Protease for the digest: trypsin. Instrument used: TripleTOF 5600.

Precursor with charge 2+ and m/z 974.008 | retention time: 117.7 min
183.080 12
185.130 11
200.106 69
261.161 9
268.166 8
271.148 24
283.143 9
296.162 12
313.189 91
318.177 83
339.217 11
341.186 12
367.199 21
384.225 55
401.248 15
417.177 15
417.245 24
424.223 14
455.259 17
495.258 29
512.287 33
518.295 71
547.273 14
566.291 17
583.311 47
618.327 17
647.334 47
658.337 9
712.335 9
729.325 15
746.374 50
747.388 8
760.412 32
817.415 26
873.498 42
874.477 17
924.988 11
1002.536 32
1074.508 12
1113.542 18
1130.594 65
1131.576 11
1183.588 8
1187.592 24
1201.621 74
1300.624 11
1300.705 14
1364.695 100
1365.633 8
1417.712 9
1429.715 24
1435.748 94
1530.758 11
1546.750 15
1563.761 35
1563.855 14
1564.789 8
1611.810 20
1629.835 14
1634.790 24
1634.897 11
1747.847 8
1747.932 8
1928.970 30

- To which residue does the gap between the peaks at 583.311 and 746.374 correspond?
  The gap equals 163.063 and corresponds to tyrosine (Y), which has a residue mass of 163.063.

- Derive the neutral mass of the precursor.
  (m/z − 1.00728) × 2 = 1946.001 Da.

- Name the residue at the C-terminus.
  Lysine [K].

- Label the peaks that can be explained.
  y3 318.177; y4 417.245; y5 518.295; y6 647.334; y7 760.412; y8 873.498; y9 1002.536; y10 1130.594; y11 1201.621; y12 1364.695; y13 1435.748; y14 1563.761; y16 1747.932; y16 2+ 874.477; b2 200.106; b3 313.189; b4 384.225; b5 512.287; b6 583.311; b7 746.374; b8 817.415; b10 1074.508; b11 1187.592; b12 1300.705; b13 1429.715; b14 1530.758; b15 1629.835; y13-H2O 1417.712; y14-NH3 1546.750; b2-NH3 183.080; b3-NH3 296.162; b4-NH3 367.199; b5-NH3 495.258; b6-NH3 566.291; b15-H2O 1611.810

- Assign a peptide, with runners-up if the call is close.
  AQLAQAYAQELLETVGNK
How sure: confident

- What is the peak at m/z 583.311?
  The peak at m/z 583.311 belongs to b6, i.e. the first 6 residues (AQLAQA), charge 1+.

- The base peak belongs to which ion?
  The signal at m/z 1364.695 is annotated y12: the last 12 residues (YAQELLETVGNK), charge 1+.